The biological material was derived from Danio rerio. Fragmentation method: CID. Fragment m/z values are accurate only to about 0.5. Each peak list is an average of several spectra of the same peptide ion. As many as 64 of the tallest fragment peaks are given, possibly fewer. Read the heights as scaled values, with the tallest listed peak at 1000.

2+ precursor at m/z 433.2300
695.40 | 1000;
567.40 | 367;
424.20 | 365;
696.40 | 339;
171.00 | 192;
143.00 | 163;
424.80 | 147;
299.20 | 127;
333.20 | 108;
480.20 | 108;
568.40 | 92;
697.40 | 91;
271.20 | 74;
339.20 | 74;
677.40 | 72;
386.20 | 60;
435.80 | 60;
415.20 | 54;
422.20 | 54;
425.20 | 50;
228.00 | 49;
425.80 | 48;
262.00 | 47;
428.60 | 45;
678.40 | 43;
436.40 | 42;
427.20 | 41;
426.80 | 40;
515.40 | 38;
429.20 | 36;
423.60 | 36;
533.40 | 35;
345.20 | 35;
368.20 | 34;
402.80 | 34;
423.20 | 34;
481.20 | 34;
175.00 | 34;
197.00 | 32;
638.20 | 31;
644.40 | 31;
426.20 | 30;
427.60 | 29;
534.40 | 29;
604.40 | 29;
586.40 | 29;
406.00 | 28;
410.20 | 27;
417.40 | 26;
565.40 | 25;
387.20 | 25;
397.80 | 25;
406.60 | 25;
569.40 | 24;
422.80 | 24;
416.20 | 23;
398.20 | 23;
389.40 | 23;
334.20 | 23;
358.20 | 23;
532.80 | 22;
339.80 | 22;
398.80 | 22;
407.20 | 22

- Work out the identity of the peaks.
  175.00 y1 +R, 262.00 y2 +S, 333.20 y3 +A, 480.20 y4 +F, 567.40 y5 +S, 695.40 y7 +GA, 171.00 b2 +AV, 299.20 b4 +GA, 386.20 b5 +S, 533.40 b6 +F, 604.40 b7 +A, 677.40 y7-H2O, 368.20 b5-H2O, 143.00 a2, 424.20 parent-H2O 2+, 481.20 y4 isotope, 568.40 y5 isotope, 696.40 y7 isotope

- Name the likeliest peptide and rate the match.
  AVGASFASR
ID confidence: firm

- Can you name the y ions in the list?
  y1, y2, y3, y4, y5 and y7.

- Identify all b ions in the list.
  b2, b4, b5, b6 and b7.